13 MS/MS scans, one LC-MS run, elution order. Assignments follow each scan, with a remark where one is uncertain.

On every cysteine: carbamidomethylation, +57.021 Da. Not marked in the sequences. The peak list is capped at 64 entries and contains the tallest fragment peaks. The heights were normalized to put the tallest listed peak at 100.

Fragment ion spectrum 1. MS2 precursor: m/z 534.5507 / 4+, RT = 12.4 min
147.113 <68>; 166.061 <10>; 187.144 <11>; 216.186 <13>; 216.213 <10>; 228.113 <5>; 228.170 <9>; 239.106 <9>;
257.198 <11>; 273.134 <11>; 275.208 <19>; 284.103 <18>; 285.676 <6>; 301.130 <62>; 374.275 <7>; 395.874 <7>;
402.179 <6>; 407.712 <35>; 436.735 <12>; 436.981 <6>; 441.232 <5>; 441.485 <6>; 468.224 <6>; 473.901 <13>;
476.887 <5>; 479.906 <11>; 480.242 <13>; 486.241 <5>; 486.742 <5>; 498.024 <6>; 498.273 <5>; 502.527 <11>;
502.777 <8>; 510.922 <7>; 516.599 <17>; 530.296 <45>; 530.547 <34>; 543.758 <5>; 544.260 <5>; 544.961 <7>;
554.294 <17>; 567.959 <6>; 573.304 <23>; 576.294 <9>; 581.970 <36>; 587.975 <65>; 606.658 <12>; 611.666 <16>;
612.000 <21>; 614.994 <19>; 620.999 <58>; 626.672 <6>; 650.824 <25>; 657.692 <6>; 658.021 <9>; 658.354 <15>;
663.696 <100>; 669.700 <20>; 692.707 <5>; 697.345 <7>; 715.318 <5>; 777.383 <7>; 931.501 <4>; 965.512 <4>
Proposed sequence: RAVSREDSQRPGAHLTVKK, 0.90
Fragment ions:
147.113,y1
228.170,int(VK)
257.198,y2-H2O
275.208,y2
285.676,b5^2
374.275,y3
395.874,b10^3
407.712,b7^2
516.599,b14^3
530.296,precursor-NH3^4
530.547,precursor-NH3^4 13C
554.294,b15^3
587.975,b16^3
620.999,b17^3
663.696,b18^3
697.345,b13-NH3^2

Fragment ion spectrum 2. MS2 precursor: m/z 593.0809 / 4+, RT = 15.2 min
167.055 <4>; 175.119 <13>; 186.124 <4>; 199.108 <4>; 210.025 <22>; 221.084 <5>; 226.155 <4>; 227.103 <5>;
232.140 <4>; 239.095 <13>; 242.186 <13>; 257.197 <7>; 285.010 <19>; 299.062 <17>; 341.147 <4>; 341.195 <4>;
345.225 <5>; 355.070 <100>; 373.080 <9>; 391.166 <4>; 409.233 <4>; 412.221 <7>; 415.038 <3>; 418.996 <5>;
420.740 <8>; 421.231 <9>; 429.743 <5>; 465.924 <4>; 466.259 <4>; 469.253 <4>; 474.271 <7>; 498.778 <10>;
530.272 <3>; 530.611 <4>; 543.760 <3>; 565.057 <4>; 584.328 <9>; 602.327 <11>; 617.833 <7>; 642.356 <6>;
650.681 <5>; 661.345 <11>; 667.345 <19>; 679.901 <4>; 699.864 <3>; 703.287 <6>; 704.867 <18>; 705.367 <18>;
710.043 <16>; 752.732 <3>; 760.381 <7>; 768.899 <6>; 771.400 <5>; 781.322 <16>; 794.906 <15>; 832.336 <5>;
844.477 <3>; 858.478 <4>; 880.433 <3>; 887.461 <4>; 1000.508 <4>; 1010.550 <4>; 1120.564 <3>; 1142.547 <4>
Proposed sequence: IKKPEGKPDQKFDQKQELGR, 0.99
Fragment ions:
175.119,y1
232.140,y2
242.186,b2
341.147,int(PDQ)
345.225,y3
412.221,int(KPEG)
420.740,y7-H2O^2
421.231,y7-NH3^2
429.743,y7^2
474.271,y4
530.272,y13^3
530.611,y13^3 13C
602.327,y5
667.345,y17^3
710.043,y18^3
752.732,y19^3
794.906,y13^2
858.478,y7
887.461,y15^2
1000.508,y17^2
1120.564,y9

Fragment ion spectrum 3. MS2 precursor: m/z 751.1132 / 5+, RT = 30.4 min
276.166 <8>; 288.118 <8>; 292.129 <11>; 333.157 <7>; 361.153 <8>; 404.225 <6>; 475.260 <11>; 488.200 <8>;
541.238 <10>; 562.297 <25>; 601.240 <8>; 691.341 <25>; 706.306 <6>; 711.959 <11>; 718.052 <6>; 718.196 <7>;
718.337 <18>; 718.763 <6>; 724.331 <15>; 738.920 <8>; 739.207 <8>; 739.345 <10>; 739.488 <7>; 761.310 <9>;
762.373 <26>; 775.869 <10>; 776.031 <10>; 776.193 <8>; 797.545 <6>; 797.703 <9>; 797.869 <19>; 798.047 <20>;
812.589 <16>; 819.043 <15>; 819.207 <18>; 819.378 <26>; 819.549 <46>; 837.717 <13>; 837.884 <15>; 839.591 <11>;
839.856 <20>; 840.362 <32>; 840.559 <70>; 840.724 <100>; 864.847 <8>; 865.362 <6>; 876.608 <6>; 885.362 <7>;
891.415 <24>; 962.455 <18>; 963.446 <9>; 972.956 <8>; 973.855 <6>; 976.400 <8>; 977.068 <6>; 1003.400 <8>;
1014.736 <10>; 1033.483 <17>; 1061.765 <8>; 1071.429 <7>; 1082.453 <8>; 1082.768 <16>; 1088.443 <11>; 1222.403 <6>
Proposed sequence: NTYQGFNGMDRDYGPGSYGGM(+15.99)DRDYGHGSYGGQR, 0.45; else NTYQGFNGM(+15.99)DRDYGPGSYGGMDRDYGHGSYGGQR, 0.10; else none of these, 0.45
Too few site-determining ions to place the modification firmly.
Fragment ions, taking the likeliest candidate:
361.153,b3-H2O
541.238,y10^2
724.331,y7
864.847,y16^2
865.362,b8-NH3
976.400,y27^3
1003.400,b18-H2O^2
1082.453,y30^3

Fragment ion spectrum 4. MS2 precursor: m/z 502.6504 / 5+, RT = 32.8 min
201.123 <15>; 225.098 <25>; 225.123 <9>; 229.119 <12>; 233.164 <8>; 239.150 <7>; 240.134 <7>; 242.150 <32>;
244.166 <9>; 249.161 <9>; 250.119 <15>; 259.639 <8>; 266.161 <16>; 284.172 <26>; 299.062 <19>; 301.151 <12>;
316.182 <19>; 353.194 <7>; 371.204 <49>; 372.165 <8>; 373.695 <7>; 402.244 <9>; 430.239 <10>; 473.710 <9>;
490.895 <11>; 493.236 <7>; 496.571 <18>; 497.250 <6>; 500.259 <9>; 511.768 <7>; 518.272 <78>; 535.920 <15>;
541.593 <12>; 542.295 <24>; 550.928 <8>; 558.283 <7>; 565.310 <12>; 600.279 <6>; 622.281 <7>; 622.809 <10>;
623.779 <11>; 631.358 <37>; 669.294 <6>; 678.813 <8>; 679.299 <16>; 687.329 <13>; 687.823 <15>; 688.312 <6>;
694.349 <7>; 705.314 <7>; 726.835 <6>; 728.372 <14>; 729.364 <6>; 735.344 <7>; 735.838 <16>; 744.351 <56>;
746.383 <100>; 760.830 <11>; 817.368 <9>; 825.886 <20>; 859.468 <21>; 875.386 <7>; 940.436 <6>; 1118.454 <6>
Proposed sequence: IQKGDSKKDDEENYLDLFSHK, 0.99
Fragment ions:
201.123,int(LD-CO)
225.098,int(SH)
225.123,b2-NH3
229.119,int(LD)
242.150,b2
259.639,y4^2
266.161,y2-H2O
284.172,y2
301.151,int(KGD)
316.182,y5^2
353.194,y3-H2O
371.204,y3
372.165,int(FSH)
373.695,y6^2
430.239,y7^2
496.571,b13^3
500.259,y4-H2O
511.768,y8^2
518.272,y4
542.295,b5
550.928,b14^3
558.283,b10^2
622.809,b11^2
631.358,y5
678.813,b12-NH3^2
687.329,b12^2
728.372,y6-H2O
735.344,b13-H2O^2
735.838,b13-NH3^2
744.351,b13^2
746.383,y6
817.368,b14-NH3^2
825.886,b14^2
859.468,y7

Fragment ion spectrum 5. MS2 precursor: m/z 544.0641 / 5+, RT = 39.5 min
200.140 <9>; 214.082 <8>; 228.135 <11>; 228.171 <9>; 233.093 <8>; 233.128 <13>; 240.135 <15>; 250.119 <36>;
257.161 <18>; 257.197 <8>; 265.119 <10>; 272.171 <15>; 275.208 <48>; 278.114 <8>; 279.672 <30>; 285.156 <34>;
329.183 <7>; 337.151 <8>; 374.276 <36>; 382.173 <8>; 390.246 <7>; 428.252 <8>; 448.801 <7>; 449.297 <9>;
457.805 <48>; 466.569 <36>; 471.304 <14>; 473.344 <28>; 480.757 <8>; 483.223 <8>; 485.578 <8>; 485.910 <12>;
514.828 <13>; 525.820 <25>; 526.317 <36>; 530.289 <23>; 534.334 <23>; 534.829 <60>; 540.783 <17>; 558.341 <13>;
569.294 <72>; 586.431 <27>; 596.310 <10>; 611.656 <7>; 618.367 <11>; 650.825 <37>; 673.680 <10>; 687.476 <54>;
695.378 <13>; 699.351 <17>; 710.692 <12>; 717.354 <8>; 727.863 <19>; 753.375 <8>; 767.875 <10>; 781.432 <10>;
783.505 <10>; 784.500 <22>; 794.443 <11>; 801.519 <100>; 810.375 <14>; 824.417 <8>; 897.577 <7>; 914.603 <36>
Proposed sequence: NYYEQWGKLTDCVVMRDPASKR, 0.90
Fragment ions:
250.119,a2
278.114,b2
279.672,y5^2
390.246,y3
480.757,y8^2
530.289,y9^2
558.341,y5
611.656,y16^3
673.680,y17^3
717.354,y12^2
767.875,y13^2
824.417,y14^2

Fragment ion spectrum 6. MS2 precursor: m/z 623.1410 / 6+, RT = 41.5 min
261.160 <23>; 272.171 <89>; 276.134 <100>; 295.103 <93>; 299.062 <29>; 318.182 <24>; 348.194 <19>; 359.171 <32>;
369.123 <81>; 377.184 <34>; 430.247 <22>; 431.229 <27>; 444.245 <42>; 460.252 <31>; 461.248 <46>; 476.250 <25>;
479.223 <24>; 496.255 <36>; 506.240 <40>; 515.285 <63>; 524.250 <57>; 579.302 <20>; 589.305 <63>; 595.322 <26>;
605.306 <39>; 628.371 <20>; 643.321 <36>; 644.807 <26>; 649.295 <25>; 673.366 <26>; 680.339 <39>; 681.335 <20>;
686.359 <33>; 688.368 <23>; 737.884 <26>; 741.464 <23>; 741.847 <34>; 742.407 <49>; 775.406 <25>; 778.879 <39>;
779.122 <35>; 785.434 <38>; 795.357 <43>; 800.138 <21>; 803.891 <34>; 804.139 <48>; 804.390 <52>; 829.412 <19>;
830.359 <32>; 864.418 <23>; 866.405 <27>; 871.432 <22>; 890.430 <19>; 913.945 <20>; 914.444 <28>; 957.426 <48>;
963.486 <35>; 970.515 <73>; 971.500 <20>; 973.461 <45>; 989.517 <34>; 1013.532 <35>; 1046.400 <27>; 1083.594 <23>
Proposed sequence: GFAFVTFDDHDTVDKIVVQKYHTINGHNCEVK, 0.55; else none of these, 0.45
Fragment ions:
276.134,b3
479.223,y8^2
605.306,b6-H2O
649.295,y5
864.418,y14^2
913.945,y15^2
914.444,y15^2 13C
957.426,y8
963.486,y16^2

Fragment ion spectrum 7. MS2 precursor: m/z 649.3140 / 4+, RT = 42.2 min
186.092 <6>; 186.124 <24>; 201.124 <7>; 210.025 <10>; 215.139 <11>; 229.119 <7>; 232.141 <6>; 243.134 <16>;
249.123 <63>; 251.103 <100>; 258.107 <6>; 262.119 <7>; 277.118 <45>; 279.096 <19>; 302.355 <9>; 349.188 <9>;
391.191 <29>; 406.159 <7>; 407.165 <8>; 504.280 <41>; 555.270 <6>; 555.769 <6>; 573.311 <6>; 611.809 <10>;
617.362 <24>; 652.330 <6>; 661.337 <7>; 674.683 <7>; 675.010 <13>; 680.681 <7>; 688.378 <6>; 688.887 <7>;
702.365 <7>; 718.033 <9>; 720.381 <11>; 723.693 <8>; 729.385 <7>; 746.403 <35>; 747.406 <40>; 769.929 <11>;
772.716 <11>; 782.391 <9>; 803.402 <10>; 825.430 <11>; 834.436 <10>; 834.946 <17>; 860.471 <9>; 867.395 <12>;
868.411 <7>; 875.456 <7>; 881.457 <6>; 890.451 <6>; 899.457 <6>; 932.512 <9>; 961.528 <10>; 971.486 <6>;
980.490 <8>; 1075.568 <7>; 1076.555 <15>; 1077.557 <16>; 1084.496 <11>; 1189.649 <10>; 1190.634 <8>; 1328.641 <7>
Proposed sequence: DYFEQYGKIEVIEIM(+15.99)TDRGSGK, 0.90
Fragment ions:
186.124,y2-H2O
251.103,a2
279.096,b2
349.188,int(YGK)
504.280,y5
555.270,y10^2
555.769,y10^2 13C
611.809,y11^2
652.330,y12-H2O^2
661.337,y12^2
680.681,y18^3
723.693,y19^3
772.716,y20^3
782.391,y14^2
867.395,y8
980.490,y9

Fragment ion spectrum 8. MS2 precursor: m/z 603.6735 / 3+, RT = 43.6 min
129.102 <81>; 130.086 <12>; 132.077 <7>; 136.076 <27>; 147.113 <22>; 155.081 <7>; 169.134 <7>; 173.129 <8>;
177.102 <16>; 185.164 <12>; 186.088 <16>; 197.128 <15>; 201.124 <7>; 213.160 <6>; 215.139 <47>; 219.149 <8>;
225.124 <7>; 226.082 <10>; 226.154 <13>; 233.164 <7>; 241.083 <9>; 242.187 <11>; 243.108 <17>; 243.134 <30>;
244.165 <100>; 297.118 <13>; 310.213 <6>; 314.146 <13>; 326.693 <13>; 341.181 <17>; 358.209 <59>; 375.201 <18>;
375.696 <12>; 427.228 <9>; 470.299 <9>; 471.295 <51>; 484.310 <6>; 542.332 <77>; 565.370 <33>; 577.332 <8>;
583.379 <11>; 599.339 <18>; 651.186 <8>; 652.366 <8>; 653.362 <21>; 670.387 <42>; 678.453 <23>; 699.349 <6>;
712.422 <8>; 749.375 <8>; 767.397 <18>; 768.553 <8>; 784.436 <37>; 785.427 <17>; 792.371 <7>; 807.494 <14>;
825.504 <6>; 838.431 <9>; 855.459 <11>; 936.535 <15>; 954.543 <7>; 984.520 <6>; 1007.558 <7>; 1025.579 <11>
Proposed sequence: ELIKVLEEANQAINPK, 0.99
Fragment ions:
129.102,y1-H2O
130.086,y1-NH3
147.113,y1
185.164,int(VL-CO)
186.088,int(AN)
213.160,int(VL)
215.139,a2
225.124,b2-H2O
226.154,y2-H2O
242.187,int(IK)
243.108,int(NQ)
243.134,b2
244.165,y2
314.146,int(ANQ)
341.181,y3-NH3
358.209,y3
427.228,int(NQAI)
470.299,int(KVLE)
471.295,y4
484.310,b4
542.332,y5
565.370,b5-H2O
583.379,b5
653.362,y6-NH3
670.387,y6
678.453,b6-H2O
767.397,y7-NH3
784.436,y7
807.494,b7-H2O
825.504,b7
838.431,y8-NH3
855.459,y8
936.535,b8-H2O
954.543,b8
984.520,y9
1007.558,b9-H2O
1025.579,b9

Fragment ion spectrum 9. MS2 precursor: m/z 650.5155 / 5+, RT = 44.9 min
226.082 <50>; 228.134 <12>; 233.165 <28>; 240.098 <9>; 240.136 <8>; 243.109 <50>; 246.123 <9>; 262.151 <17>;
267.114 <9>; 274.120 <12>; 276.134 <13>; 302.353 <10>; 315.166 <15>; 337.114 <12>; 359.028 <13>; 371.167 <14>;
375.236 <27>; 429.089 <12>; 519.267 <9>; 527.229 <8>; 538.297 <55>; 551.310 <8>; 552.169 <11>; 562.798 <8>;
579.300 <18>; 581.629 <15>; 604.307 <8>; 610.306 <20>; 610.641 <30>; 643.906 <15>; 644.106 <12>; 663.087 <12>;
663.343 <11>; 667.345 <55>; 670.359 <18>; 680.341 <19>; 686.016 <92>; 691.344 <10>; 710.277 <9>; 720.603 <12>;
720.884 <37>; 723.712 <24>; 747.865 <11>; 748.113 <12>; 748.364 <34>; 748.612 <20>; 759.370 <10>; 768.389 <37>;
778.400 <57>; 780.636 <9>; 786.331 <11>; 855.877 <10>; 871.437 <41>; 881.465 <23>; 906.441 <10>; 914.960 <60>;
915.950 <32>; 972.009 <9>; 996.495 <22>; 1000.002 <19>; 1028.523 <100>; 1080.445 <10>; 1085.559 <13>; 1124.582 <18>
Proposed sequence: NQQDDGKM(+15.99)FIGGLSWDTSKKDLTEYLSR, 0.99
Fragment ions:
226.082,b2-NH3
228.134,int(IGG)
243.109,b2
246.123,int(SW-CO)
262.151,y2
274.120,int(SW)
276.134,int(KM(+15.99))
315.166,int(GGLS)
371.167,b3
375.236,y3
519.267,y13^3
538.297,y4
562.798,y9^2
610.306,y15^3
610.641,y15^3 13C
667.345,y5
670.359,y11^2
686.016,y18^3
720.884,y12^2
723.712,y19^3
768.389,y6
778.400,y13^2
786.331,b7
871.437,y14^2
881.465,y7
906.441,y15-NH3^2
914.960,y15^2
996.495,y8
1000.002,y17^2
1028.523,y18^2
1080.445,b9
1124.582,y9

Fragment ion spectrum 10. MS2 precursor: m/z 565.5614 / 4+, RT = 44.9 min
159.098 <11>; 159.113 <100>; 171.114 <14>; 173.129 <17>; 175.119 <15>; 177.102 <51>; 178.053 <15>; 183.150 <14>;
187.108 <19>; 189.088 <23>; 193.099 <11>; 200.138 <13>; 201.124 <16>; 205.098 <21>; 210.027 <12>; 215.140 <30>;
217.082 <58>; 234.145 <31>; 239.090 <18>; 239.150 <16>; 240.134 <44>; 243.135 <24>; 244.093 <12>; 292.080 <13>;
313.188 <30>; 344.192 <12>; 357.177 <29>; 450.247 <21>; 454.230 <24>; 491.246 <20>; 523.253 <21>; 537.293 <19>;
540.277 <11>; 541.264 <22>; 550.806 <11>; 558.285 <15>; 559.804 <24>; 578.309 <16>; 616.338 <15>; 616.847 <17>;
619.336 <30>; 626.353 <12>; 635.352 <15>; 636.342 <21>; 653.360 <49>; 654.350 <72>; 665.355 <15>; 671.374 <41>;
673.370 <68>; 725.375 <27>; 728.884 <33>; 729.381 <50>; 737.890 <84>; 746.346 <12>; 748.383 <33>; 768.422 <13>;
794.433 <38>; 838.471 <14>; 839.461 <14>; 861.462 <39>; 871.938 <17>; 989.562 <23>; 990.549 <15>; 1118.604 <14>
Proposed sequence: FLKPWLGEGILLSGGDKWSR, 0.90
Fragment ions:
175.119,y1
244.093,int(GEG)
357.177,int(LGEG)
550.806,y10-H2O^2
559.804,y10^2
616.338,y11^2
636.342,y12-NH3^2
728.884,y14-H2O^2
729.381,y14-NH3^2
737.890,y14^2
748.383,y6
794.433,y15^2
990.549,b18-H2O^2
1118.604,y10

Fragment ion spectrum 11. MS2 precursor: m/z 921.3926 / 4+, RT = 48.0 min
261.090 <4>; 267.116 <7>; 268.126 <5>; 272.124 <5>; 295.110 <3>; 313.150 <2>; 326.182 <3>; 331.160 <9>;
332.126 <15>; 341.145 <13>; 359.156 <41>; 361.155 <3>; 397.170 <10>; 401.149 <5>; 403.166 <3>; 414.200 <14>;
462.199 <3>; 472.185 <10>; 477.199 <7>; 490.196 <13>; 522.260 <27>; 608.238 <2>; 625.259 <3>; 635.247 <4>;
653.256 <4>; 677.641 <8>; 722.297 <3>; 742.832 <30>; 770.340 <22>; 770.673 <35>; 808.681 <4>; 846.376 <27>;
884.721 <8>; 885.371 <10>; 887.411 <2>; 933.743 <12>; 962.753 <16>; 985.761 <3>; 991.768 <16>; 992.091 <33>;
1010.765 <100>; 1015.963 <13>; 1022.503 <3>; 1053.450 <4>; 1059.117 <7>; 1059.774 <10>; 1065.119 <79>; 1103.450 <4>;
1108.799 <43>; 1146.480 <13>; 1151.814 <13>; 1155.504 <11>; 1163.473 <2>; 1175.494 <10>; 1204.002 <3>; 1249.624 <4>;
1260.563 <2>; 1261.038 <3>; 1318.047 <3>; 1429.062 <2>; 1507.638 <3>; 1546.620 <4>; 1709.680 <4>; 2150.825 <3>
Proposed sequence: SAAEMYGSSFDLDYDFQRDYYDRMYSYPAR, 0.99
Fragment ions:
261.090,int(EM)
267.116,int(MY-CO)
272.124,int(AAE)
295.110,int(MY)
326.182,y3-NH3
331.160,a4
332.126,int(AEM)
341.145,b4-H2O
359.156,b4
403.166,int(AAEM)
462.199,a5
472.185,b5-H2O
490.196,b5
522.260,y8^2
635.247,b6-H2O
653.256,b6
677.641,y15^3
742.832,y11^2
770.340,y17^3
770.673,y17^3 13C
808.681,y18^3
846.376,y19^3
884.721,y20^3
887.411,y7
933.743,y21^3
962.753,y22^3
991.768,y23^3
1010.765,y24^3
1015.963,y15^2
1059.774,b26^3
1065.119,y25^3
1108.799,y26^3
1146.480,b28^3
1151.814,y27^3
1175.494,y28^3
1204.002,y18-NH3^2
1260.563,y19-NH3^2
1318.047,y20-NH3^2

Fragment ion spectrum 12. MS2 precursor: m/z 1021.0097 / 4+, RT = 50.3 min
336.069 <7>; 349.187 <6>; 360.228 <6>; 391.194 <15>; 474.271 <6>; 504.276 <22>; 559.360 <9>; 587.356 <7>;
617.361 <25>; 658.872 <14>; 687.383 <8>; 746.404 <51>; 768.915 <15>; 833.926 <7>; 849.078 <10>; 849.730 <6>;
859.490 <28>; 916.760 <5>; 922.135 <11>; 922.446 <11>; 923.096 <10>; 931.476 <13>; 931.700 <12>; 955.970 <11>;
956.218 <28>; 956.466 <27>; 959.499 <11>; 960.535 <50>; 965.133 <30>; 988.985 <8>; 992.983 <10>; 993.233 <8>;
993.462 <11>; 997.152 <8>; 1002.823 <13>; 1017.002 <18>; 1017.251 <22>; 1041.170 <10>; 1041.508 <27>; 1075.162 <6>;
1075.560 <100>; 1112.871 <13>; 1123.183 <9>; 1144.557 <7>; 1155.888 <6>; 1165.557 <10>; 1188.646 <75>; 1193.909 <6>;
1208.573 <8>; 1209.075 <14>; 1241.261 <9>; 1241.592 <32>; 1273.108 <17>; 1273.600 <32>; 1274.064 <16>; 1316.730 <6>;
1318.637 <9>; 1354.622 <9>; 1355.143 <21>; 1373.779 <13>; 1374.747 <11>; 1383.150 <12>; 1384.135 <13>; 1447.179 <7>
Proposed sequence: LFVGGIKEDTEEHHLRDYFEEYGKIDTIEIITDR, 0.99
Fragment ions:
349.187,int(YGK)
360.228,b3
391.194,y3
474.271,b5
504.276,y4
559.360,a6
587.356,b6
617.361,y5
658.872,y11^2
687.383,y12^2
746.404,y6
768.915,y13^2
849.078,b21^3
859.490,y7
922.446,b23^3
931.476,b16^2
955.970,y32^4
956.218,y32^4 13C
956.466,y32^4 13C2
960.535,y8
965.133,b24^3
988.985,b17^2
1002.823,b25^3
1041.170,b26^3
1041.508,y25^3
1075.560,y9
1165.557,y28^3
1188.646,y10
1208.573,b20^2
1209.075,b20^2 13C
1241.261,y31^3
1241.592,y31^3 13C
1273.108,b21^2
1273.600,b21^2 13C
1316.730,y11
1318.637,b12
1354.622,b22^2
1373.779,y12
1383.150,b23^2
1447.179,b24^2

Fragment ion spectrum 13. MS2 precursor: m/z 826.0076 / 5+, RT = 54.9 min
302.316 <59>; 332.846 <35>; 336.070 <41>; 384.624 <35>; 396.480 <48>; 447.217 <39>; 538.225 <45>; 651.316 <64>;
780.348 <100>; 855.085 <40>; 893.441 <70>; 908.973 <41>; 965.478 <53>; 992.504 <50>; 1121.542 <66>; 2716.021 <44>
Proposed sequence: IFVGGIKEDTEEHHLRDYFEQYGKIEVIEIM(+15.99)TDR, 0.60; else none of these, 0.40
Fragment ions:
447.217,y7^2
538.225,y4
651.316,y5
780.348,y6
893.441,y7
992.504,y8
1121.542,y9

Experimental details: Species: Homo sapiens. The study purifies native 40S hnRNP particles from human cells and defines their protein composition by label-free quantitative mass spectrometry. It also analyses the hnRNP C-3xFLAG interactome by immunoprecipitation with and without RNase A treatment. Peptides were produced with trypsin as the protease.